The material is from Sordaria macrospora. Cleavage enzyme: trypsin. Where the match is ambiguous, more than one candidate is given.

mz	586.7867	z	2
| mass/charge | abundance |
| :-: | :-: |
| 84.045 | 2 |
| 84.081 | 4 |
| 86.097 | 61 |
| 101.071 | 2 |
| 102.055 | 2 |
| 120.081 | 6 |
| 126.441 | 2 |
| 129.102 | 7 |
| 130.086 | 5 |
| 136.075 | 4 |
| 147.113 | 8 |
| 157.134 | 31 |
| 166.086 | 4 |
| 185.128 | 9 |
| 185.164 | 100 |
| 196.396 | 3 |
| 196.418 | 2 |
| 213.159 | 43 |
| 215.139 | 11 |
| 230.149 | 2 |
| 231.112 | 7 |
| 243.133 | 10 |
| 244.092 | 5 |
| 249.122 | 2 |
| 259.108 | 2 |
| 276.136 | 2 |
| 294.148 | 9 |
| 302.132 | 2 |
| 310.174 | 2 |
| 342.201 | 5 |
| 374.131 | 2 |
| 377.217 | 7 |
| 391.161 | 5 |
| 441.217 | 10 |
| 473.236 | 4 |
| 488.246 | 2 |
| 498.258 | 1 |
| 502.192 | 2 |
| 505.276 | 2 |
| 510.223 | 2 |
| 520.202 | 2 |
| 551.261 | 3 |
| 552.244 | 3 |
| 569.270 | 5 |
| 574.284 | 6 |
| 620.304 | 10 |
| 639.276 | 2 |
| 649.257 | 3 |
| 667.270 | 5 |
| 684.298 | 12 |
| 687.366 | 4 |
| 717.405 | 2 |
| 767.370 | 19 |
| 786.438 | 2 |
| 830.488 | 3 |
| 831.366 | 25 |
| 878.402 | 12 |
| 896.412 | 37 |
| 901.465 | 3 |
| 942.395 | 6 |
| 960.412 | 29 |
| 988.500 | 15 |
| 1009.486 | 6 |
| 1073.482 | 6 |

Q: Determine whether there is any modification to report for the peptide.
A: Yes. Modification(s): oxidation on M8.

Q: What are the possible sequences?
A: VLEFDQFM[Oxidation]K
P(correct): 99%

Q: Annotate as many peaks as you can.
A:
| m/z | ion |
|---|---|
| 84.045 | imm E-H2O |
| 84.081 | imm K-NH3 |
| 86.097 | imm L/I |
| 101.071 | imm Q |
| 102.055 | imm E |
| 120.081 | imm F |
| 129.102 | y1-H2O |
| 130.086 | y1-NH3 |
| 147.113 | y1 |
| 185.164 | a2 |
| 213.159 | b2 |
| 215.139 | internal LE-CO |
| 230.149 | y2-CH4SO |
| 243.133 | internal LE |
| 244.092 | internal DQ |
| 276.136 | y2-H2O |
| 294.148 | y2 |
| 342.201 | b3 |
| 377.217 | y3-CH4SO |
| 391.161 | internal FDQ |
| 441.217 | y3 |
| 505.276 | y4-CH4SO |
| 520.202 | internal EFDQ |
| 551.261 | y4-H2O |
| 552.244 | y4-NH3 |
| 569.270 | y4 |
| 620.304 | y5-CH4SO |
| 667.270 | y5-NH3 |
| 684.298 | y5 |
| 767.370 | y6-CH4SO |
| 831.366 | y6 |
| 896.412 | y7-CH4SO |
| 942.395 | y7-H2O |
| 960.412 | y7 |
| 1073.482 | y8 |
Likely co-fragmented peptide: AISDVITYYK [z=2] - b2 185.128, y2 310.174, y3 473.236, y4 574.284, y5 687.366, y6 786.438, y7 901.465, y8 988.500